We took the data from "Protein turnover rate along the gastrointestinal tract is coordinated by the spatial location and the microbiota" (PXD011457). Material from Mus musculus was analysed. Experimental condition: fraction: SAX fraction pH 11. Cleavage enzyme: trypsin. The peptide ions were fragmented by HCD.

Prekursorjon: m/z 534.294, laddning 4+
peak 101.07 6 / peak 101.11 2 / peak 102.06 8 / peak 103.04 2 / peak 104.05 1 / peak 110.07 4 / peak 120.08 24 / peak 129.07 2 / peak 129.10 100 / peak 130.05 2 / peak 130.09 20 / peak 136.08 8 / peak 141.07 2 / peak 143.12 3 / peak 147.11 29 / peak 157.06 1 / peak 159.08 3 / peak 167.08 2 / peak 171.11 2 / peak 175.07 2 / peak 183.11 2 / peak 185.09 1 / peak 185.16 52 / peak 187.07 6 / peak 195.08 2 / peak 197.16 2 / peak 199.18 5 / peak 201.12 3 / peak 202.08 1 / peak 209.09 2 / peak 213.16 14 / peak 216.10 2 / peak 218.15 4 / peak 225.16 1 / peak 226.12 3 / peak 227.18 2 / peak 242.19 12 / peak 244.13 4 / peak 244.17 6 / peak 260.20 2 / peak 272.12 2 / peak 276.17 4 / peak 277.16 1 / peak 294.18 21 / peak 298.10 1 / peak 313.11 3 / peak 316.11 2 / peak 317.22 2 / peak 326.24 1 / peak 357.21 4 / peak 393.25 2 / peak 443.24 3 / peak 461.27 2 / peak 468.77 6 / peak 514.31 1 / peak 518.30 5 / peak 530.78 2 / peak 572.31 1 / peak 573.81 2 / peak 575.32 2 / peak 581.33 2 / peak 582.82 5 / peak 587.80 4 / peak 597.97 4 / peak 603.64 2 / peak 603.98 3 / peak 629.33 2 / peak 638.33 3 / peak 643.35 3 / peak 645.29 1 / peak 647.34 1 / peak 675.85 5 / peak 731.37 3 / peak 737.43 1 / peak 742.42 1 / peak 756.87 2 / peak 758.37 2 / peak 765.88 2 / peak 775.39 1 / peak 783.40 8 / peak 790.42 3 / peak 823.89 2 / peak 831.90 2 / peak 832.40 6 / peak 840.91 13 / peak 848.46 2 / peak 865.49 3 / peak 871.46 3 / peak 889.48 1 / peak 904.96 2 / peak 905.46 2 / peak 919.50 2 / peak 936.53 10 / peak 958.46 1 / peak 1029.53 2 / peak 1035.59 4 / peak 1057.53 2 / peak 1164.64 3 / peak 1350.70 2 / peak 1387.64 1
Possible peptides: {"VILKN[+0.9840]SQGEEVAQRSTVFK": "firm"}
Modifications: deamidation on N5
Formula: C93H156N26O31
Intensity explained: 81%
Cleavages seen: 15 of 18
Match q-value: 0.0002
Protein match: Lamin-B1 (Lmnb1, P14733)
Protein positions: 530-548
Taxon: Mus musculus
Measured neutral mass: 2133.147 Da
Fragment ions: 101.07 imm Q; 101.11 imm K; 102.06 imm E; 120.08 imm F; 129.10 y1-H2O; 130.09 y1-NH3; 143.12 int. VA-CO; 147.11 y1; 159.08 int. GE-CO; 171.11 int. VA; 183.11 int. TV-H2O; 185.16 a2; 187.07 int. GE; 199.18 int. IL-CO; 201.12 int. TV; 213.16 b2; 216.10 int. SQ; 227.18 int. IL; 242.19 int. LK; 244.13 int. KN[+0.9840]; 276.17 y2-H2O; 277.16 y2-NH3; 294.18 y2; 298.10 int. GEE-H2O; 316.11 int. GEE; 326.24 b3; 357.21 int. LKN[+0.9840]; 393.25 y3; 443.24 int. AQRS; 468.77 y8++; 518.30 y9++; 573.81 y10-H2O++; 581.33 y5; 582.82 y10++; 603.64 y16+++; 603.98 y16+++ iso1; 638.33 y11-H2O++; 647.34 y11++; 675.85 y12++; 731.37 y13-NH3++; 737.43 y6; 783.40 y14++; 831.90 y15-H2O++; 832.40 y15-NH3++; 840.91 y15++; 848.46 y7-NH3; 865.49 y7; 871.46 b16++; 904.96 y16++; 905.46 y16++ iso1; 919.50 y8-NH3; 936.53 y8; 1035.59 y9; 1164.64 y10; 1350.70 y12